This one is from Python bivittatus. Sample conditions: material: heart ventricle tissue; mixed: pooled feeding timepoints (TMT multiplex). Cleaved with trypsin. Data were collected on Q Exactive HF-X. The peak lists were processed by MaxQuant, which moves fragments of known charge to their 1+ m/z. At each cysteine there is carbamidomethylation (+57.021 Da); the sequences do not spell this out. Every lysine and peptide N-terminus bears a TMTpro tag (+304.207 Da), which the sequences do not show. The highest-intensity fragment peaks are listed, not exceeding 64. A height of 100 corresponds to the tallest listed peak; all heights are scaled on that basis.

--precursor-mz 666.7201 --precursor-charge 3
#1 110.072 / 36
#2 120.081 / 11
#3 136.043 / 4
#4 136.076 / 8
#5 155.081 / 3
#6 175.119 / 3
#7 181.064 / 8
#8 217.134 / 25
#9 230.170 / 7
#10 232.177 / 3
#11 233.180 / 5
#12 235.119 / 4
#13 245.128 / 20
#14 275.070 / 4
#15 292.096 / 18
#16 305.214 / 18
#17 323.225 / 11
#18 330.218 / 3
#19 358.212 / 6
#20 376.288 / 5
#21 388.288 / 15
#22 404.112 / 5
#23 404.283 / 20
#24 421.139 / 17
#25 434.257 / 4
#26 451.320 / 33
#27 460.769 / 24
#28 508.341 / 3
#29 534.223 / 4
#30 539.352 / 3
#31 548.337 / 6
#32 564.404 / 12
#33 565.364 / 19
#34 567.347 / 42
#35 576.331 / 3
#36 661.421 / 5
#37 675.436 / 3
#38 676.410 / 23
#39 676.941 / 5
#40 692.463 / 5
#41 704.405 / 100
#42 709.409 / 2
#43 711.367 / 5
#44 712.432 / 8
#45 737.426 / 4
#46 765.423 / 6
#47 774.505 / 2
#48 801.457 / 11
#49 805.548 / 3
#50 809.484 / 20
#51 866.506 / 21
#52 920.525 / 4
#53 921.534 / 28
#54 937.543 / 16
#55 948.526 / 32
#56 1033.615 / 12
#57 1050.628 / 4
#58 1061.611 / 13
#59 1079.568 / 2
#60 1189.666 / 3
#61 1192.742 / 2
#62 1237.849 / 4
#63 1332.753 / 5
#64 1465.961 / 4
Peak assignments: 451.320 is y1 +K; 565.364 is y2 +N; 712.432 is y3 +F; 809.484 is y4 +P; 866.506 is y5 +G; 937.543 is y6 +A; 1050.628 is y7 +I; 404.283 is b1 +V; 567.347 is b2 +Y; 704.405 is b3 +H; 801.457 is b4 +P; 948.526 is b5 +F; 1061.611 is b6 +I; 1189.666 is b8 +AG; 548.337 is y2-NH3; 920.525 is y6-NH3; 376.288 is a1; 539.352 is a2; 676.410 is a3; 1033.615 is a6; 155.081 is internal GP; 217.134 is internal PF-CO; 235.119 is internal HP; 245.128 is internal PF; 358.212 is internal PFI; 110.072 is imm H; 120.081 is imm F; 136.076 is imm Y; 305.214 is whole tag
Top candidate: VYHPFIAGPFNK
Conf.: confident
Mods: only the fixed ones; Molecular formula: C85[13C]14H146N18[15N]4O21; Calculated mass: 1997.1384 Da; Precursor mass error: +0.0 ppm; Bonds covered: 11 of 11; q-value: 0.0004; From protein: Vigilin (HDLBP, A0A9F3W0T1); Position in protein: 230-241; Neutral mass: 1997.138 Da; Order not fixed by the main ion series: none